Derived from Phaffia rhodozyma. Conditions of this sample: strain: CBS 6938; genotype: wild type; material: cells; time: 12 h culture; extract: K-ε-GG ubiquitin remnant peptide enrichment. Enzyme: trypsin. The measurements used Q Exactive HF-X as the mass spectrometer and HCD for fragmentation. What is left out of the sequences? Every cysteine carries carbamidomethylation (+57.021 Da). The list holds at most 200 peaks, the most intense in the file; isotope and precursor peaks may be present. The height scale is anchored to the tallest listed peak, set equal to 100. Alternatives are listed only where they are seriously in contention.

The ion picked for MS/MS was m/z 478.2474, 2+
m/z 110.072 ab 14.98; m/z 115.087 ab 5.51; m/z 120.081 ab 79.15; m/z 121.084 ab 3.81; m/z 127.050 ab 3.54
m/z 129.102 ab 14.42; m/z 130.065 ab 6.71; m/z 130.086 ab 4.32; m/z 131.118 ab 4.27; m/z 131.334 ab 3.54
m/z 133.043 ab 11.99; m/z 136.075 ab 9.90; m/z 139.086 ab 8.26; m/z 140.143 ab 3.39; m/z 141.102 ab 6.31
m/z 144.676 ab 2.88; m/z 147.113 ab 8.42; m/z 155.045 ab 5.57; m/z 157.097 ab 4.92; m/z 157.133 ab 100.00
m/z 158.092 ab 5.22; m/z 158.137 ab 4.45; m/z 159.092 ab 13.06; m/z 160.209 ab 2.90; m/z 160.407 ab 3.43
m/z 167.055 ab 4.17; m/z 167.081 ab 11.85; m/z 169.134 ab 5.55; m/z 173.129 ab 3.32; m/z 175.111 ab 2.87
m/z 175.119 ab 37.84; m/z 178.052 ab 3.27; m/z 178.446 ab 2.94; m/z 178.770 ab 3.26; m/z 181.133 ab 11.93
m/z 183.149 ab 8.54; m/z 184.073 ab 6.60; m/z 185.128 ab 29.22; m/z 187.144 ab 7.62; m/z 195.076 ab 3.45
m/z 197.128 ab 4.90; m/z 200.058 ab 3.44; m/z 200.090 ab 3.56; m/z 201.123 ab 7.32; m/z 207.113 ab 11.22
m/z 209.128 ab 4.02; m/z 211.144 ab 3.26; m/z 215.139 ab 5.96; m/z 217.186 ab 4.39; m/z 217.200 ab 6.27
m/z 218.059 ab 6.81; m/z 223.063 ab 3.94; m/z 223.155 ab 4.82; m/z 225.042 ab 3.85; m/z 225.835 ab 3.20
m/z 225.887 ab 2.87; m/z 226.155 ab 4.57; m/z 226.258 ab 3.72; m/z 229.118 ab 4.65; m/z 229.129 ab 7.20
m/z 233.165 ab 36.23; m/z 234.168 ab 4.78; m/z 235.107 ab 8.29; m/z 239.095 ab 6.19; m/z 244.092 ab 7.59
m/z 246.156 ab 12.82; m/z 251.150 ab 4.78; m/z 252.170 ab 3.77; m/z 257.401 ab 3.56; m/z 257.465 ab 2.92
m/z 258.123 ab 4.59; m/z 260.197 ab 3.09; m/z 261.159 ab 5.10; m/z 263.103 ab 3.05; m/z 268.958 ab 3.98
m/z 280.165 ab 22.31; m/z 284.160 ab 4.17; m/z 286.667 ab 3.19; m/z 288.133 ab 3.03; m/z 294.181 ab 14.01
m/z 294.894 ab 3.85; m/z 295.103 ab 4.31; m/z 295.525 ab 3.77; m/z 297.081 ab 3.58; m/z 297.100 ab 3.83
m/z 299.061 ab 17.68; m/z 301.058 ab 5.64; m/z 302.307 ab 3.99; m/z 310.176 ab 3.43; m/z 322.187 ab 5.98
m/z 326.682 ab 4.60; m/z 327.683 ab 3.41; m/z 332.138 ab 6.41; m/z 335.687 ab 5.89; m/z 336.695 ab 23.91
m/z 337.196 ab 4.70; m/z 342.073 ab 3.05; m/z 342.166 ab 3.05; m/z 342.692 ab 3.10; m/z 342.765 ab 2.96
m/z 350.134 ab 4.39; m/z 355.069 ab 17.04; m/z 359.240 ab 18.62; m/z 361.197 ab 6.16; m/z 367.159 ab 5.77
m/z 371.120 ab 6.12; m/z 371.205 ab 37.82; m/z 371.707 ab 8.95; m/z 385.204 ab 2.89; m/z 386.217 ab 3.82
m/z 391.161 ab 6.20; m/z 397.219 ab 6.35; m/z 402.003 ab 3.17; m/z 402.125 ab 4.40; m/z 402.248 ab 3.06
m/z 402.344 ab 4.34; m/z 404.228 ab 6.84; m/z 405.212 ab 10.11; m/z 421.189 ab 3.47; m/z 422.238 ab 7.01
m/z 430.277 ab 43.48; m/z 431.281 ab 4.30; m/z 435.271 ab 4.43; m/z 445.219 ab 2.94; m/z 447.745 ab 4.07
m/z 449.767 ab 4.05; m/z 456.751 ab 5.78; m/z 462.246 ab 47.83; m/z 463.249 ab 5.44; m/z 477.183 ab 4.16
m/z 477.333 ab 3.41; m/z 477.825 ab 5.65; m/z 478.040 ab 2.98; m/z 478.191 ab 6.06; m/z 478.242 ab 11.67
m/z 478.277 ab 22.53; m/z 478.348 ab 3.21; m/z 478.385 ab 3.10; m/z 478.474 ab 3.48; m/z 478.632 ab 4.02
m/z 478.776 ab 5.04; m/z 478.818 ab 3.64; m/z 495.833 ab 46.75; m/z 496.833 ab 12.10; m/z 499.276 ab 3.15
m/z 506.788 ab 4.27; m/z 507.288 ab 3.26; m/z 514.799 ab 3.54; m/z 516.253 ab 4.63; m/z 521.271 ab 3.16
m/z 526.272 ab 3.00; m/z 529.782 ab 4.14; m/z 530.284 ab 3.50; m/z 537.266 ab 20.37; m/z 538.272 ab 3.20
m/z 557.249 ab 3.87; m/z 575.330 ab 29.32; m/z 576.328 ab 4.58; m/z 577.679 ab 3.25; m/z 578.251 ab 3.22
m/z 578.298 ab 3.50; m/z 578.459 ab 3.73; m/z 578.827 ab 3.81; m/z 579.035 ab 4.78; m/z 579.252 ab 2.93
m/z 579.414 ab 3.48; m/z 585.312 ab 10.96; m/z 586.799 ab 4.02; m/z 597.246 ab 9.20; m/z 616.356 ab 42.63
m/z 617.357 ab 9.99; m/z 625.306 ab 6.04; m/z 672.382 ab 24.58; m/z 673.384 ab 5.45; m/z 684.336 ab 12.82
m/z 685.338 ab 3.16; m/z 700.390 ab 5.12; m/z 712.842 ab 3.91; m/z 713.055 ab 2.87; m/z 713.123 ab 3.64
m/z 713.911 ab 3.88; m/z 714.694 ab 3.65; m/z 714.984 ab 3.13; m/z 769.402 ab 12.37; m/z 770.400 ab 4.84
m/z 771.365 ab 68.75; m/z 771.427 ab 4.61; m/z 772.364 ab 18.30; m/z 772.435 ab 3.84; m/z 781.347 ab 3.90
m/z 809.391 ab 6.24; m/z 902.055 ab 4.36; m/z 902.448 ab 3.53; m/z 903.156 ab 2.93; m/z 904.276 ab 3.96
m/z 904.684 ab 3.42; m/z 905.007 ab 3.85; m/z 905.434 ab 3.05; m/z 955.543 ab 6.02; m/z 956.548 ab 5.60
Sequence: ALSFDQFK, almost certain, 99%
Modifications: none | Elemental formula: C45H66N10O13 | Precursor mass error: -0.9 ppm | Matched intensity: 25% | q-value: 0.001 | Observed mass: 954.480 Da | Stretches of unproven order: A1-L2
Annotation: y1 = 147.113, y2 = 294.181, y3 = 422.238, y4 = 537.266, y5 = 684.336, y6 = 771.365, b2 = 185.128, y1-H2O = 129.102, y1-NH3 = 130.086, y3-H2O = 404.228, y3-NH3 = 405.212, a2 = 157.133, internal SFD = 350.134, internal FDQ = 391.161, internal SFDQ = 478.191, imm. F = 120.081, imm. F 13C = 121.084, a2 13C = 158.137, y4 13C = 538.272, y5 13C = 685.338, y6 13C = 772.364